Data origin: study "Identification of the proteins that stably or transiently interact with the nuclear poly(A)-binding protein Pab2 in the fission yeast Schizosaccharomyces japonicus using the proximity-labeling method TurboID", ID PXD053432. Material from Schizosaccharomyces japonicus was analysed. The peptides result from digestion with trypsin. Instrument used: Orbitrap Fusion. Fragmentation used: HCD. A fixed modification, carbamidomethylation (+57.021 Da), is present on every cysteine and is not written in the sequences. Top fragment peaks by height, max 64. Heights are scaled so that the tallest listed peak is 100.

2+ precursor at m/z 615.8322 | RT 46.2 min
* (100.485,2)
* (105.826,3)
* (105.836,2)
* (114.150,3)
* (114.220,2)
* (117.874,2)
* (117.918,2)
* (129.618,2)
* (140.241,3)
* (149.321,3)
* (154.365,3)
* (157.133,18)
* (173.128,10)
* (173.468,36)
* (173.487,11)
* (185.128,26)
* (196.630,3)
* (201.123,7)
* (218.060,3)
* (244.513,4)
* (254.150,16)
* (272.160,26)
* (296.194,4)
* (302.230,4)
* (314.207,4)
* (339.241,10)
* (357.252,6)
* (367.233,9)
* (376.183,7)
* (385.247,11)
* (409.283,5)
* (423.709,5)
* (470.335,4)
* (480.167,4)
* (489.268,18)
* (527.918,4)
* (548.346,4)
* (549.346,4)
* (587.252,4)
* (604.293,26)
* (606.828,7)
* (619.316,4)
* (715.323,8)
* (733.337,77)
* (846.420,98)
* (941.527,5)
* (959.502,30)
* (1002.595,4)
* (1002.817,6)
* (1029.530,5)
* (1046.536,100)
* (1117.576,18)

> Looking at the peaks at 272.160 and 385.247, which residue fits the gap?
The gap is 113.087, which matches leucine or isoleucine (L/I), residue mass 113.084.

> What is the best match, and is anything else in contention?
LASLLEDLNDK, 0.99

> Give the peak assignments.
{"y3 +NDK": 376.183, "y4 +L": 489.268, "y5 +D": 604.293, "y6 +E": 733.337, "y7 +L": 846.420, "y7 2+": 423.709, "y8 +L": 959.502, "y9 +S": 1046.536, "y10 +A": 1117.576, "b2 +LA": 185.128, "b3 +S": 272.160, "b4 +L": 385.247, "y6-H2O": 715.323, "b3-H2O": 254.150, "b4-H2O": 367.233, "a2": 157.133, "a4": 357.252, "precursor-H2O 2+": 606.828, "internal SL-CO": 173.128, "internal SL": 201.123, "internal SLL-H2O": 296.194, "internal SLL": 314.207}

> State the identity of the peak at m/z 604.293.
At m/z 604.293 the ion is y5, which denotes the last 5 residues (DLNDK), charge 1+.